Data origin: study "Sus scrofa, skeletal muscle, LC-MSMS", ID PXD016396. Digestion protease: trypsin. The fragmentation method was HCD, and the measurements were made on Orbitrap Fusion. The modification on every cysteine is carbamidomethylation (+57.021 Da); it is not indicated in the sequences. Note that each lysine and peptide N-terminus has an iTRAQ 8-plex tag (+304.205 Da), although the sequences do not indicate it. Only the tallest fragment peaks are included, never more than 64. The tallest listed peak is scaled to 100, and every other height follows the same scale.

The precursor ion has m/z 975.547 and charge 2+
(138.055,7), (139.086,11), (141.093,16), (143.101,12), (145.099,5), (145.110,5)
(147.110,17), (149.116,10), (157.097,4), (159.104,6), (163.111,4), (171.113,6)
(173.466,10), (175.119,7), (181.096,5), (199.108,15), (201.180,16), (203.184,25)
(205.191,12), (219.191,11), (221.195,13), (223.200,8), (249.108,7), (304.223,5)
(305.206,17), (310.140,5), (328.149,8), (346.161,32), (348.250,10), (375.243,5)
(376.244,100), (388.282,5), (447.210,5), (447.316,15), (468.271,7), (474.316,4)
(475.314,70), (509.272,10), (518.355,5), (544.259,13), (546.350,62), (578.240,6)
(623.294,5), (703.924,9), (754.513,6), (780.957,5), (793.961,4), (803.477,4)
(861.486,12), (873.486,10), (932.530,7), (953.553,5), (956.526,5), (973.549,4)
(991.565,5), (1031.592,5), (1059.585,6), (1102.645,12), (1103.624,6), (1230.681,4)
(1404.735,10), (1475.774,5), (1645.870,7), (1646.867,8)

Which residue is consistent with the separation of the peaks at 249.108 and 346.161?
They sit 97.053 apart, and that matches proline (P) (residue mass 97.053).

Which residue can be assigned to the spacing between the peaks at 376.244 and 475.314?
That is a gap of 99.070, so it matches valine (V) (residue mass 99.068).

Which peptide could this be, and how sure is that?
AVAPTETKPTPTE
Confidence: 99%

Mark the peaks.
internal VA at 171.11, internal PT-H2O at 181.10, internal PT at 199.11, y2 at 249.11, y3-H2O at 328.15, y3 at 346.16, a1 at 348.25, b1 at 376.24, y4 at 447.21, a2 at 447.32, b2 at 475.31, a3 at 518.36, y5 at 544.26, b3 at 546.35, b8++ at 703.92, b10-H2O++ at 793.96, internal PTETK at 861.49, b6 at 873.49, b7-H2O at 956.53, y7-H2O at 1059.59, y10 at 1404.74, y11 at 1475.77